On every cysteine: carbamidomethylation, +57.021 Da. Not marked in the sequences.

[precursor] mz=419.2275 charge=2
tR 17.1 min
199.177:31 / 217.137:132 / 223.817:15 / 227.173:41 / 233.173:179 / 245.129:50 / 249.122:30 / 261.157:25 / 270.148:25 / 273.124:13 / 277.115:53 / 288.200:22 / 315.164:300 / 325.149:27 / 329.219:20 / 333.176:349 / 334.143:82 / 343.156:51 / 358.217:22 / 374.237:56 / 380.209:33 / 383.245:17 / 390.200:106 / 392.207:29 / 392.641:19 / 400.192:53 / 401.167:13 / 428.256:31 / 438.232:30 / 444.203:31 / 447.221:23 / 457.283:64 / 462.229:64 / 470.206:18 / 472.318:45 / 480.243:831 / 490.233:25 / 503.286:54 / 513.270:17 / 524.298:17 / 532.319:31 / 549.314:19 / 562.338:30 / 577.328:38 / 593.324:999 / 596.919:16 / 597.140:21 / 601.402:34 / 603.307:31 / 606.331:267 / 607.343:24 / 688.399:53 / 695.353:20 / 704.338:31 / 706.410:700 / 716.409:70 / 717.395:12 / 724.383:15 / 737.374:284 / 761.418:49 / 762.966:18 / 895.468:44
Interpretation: MLIFEGK
Confidence in the match: highly likely, 95%
PTMs: none; Elemental formula: C39H64N8O10S; Calculated mass: 836.4466 Da; Precursor mass error: -7.4 ppm; Bond coverage: 4 of 6; Measured neutral mass: 836.440 Da
Ions assigned: 217.137 -> a2 | 227.173 -> internal LI | 245.129 -> b2 | 249.122 -> internal FE-CO | 261.157 -> internal IF | 277.115 -> internal FE | 315.164 -> y3-H2O | 333.176 -> y3 | 358.217 -> b3 | 390.200 -> internal IFE | 447.221 -> internal IFEG | 462.229 -> y4-H2O | 480.243 -> y4 | 503.286 -> internal LIFE | 593.324 -> y5 | 688.399 -> y6-H2O | 706.410 -> y6

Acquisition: The proteins underwent trypsin digestion. The instrument used was timsTOF Pro.